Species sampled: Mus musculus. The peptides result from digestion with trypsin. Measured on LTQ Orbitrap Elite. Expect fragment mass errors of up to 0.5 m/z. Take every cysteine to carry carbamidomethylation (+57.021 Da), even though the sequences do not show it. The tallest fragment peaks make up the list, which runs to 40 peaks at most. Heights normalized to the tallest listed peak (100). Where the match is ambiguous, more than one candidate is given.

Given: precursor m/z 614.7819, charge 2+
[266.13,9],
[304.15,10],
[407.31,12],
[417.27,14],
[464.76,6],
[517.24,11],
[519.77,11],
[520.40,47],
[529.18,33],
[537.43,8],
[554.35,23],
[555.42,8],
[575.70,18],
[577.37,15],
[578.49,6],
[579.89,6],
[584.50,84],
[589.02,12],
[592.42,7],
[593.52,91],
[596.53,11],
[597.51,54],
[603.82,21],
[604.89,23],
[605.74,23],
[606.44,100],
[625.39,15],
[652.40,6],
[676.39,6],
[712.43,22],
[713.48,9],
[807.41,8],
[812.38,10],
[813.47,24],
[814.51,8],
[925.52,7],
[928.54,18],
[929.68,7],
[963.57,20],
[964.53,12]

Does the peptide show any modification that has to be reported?
Yes, this peptide has carbamylation on the N-terminus.

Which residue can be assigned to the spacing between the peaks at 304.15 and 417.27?
Difference 113.12, in line with leucine or isoleucine (L/I) (residue mass 113.08).

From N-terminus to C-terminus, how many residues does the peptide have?
Number of residues: 10.

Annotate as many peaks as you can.
y2 +ER = 304.15; y3 +L = 417.27; y4 +H = 554.35; y5 +A = 625.39; y6 +S = 712.43; y7 +T = 813.47; y7++ = 407.31; y8 +D = 928.54; y8++ = 464.76; y9++ +Q = 529.18; b4 = 517.24; b7 +SAH = 812.38; b8 +L = 925.52; y4-NH3 = 537.43; precursor-H2O++ = 605.74; y4 13C = 555.42; y6 13C = 713.48; y7 13C = 814.51; y8 13C = 929.68

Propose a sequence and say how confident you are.
  [+43.0058]-EQDTSAHLER	85%

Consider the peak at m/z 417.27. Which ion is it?
m/z 417.27 is y3: the last 3 residues (LER), charge 1+.

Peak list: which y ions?
y2, y3, y4, y5, y6, y7, y8 and y9.